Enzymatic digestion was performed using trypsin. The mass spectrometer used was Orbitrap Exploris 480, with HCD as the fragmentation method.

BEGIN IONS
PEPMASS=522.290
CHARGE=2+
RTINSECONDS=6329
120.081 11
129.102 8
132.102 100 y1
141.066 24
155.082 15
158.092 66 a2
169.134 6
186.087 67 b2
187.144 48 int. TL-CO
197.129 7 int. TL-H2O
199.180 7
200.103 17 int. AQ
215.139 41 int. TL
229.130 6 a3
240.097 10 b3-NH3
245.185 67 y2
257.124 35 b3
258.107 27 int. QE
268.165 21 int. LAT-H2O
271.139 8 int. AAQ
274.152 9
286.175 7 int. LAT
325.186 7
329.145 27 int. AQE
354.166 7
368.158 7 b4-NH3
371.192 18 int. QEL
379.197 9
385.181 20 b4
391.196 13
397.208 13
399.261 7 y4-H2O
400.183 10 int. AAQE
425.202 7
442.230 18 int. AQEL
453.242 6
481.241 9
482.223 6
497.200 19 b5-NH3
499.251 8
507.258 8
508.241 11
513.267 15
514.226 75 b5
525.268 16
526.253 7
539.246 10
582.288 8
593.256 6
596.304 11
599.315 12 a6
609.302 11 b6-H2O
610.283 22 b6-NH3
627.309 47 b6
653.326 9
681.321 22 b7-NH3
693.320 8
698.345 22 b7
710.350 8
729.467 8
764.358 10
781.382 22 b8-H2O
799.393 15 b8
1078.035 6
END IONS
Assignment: NAAQELATLL
Probability: 99%
Not ruled out: n/a
Monoisotopic mass: 1042.5659 Da | Bond coverage: 8 of 9 | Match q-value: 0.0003 | Measured neutral mass: 1042.565 Da